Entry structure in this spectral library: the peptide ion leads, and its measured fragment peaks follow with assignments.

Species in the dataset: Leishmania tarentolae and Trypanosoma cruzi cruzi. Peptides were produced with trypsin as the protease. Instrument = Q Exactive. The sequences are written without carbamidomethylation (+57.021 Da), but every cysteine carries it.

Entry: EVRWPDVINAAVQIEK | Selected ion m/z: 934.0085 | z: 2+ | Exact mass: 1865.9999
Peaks
- mz:129.10 | ab:64.5 | label:y1-H2O+
- mz:130.06 | ab:10.2
- mz:130.09 | ab:27.1 | label:y1-NH3+
- mz:136.08 | ab:100.0
- mz:144.37 | ab:7.6
- mz:147.11 | ab:44.9 | label:y1+
- mz:159.09 | ab:11.1 | label:Imm-W
- mz:169.13 | ab:12.6
- mz:173.09 | ab:9.5
- mz:178.05 | ab:17.0
- mz:193.10 | ab:39.3
- mz:197.13 | ab:9.2
- mz:201.12 | ab:7.6 | label:a2+
- mz:203.10 | ab:10.8
- mz:210.03 | ab:64.9
- mz:221.09 | ab:8.9
- mz:222.31 | ab:9.3
- mz:228.13 | ab:19.4 | label:int IN
- mz:231.10 | ab:32.4
- mz:240.13 | ab:18.3
- mz:242.15 | ab:10.0 | label:int QI
- mz:244.17 | ab:33.8
- mz:245.02 | ab:6.9
- mz:258.14 | ab:33.5 | label:y2-H2O+
- mz:268.17 | ab:19.2
- mz:276.16 | ab:43.4 | label:y2+
- mz:329.97 | ab:9.6
- mz:330.17 | ab:19.2
- mz:341.22 | ab:9.2 | label:int VQI
- mz:355.20 | ab:8.8
- mz:368.20 | ab:8.9 | label:b3-NH3+
- mz:385.22 | ab:15.1 | label:b3+
- mz:389.24 | ab:34.0 | label:y3+
- mz:394.13 | ab:11.0
- mz:414.27 | ab:29.7
- mz:499.29 | ab:9.5 | label:y4-H2O+
- mz:500.27 | ab:16.5 | label:y4-NH3+
- mz:517.30 | ab:29.1 | label:y4+
- mz:517.72 | ab:7.8
- mz:571.29 | ab:9.9 | label:b4+
- mz:616.37 | ab:10.3 | label:y5+
- mz:783.38 | ab:27.4 | label:b6+
- mz:795.18 | ab:7.9
- mz:882.44 | ab:11.3 | label:b7+
- mz:995.52 | ab:15.8
- mz:1084.65 | ab:15.1 | label:y10+
- mz:1251.65 | ab:35.6 | label:b11+
- mz:1350.72 | ab:41.1 | label:b12+
- mz:1478.77 | ab:29.2 | label:b13+
- mz:1591.86 | ab:17.0 | label:b14+
- mz:1592.84 | ab:14.7
- mz:1720.92 | ab:10.1 | label:b15+
- mz:1721.87 | ab:12.0
- mz:1800.50 | ab:10.4
Match confidence: very high